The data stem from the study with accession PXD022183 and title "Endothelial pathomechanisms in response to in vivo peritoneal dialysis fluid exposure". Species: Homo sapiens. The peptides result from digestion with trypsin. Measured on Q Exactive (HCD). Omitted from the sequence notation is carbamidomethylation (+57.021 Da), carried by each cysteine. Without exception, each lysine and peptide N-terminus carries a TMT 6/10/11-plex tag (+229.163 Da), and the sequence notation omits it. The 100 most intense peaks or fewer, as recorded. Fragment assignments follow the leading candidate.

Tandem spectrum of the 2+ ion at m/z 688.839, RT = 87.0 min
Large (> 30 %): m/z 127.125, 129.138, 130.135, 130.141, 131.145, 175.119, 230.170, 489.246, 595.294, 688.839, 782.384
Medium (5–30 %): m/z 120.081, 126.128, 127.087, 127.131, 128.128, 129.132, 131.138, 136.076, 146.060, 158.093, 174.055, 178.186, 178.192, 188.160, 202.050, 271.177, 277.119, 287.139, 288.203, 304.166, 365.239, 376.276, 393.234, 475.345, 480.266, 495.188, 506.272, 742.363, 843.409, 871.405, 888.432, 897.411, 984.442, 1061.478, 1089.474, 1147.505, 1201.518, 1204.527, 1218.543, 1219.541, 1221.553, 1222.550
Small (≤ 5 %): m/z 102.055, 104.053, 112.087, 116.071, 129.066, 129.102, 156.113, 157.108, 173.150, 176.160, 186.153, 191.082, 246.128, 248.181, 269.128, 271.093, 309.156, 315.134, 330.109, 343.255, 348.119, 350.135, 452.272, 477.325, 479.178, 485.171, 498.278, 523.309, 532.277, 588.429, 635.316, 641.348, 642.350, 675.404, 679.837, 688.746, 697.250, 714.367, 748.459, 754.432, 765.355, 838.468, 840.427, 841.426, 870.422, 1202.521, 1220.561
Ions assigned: 175.119 = y1 +R, 288.203 = y2 +L, 506.272 = y3 +W[Dioxidation], 635.316 = y4 +E, 782.384 = y5 +F, 897.411 = y6 +D, 984.442 = y7 +S, 393.234 = b1 +Y, 480.266 = b2 +S, 595.294 = b3 +D, 742.363 = b4 +F, 871.405 = b5 +E, 1089.474 = b6 +W[Dioxidation], 157.108 = y1-H2O, 158.093 = y1-NH3, 271.177 = y2-NH3, 489.246 = y3-NH3, 309.156 = y4-H2O 2+, 765.355 = y5-NH3, 365.239 = a1, 452.272 = a2, 714.367 = a4, 843.409 = a5, 1061.478 = a6, 679.837 = precursor-H2O 2+, 688.839 = precursor 2+, 277.119 = internal-FE, 330.109 = internal-EW[Dioxidation]-H2O, 348.119 = internal-EW[Dioxidation], 350.135 = internal-SDF, 479.178 = internal-SDFE, 495.188 = internal-FEW[Dioxidation], 102.055 = imm(E), 112.087 = imm(R-NH3), 120.081 = imm(F), 136.076 = imm(Y), 230.170 = whole tag, 126.128 = reporter, 127.125 = reporter, 127.131 = reporter, 128.128 = reporter, 129.132 = reporter, 129.138 = reporter, 130.135 = reporter, 130.141 = reporter, 131.138 = reporter, 131.145 = reporter
First choice: YSDFEW[Dioxidation]LR - fairly confident
Modified residues: dioxidation on W6
Calculated mass: 1375.6611 Da
Intensity explained: 72%
Source protein: Sorting nexin-3 (SNX3, O60493)
Taxon: Homo sapiens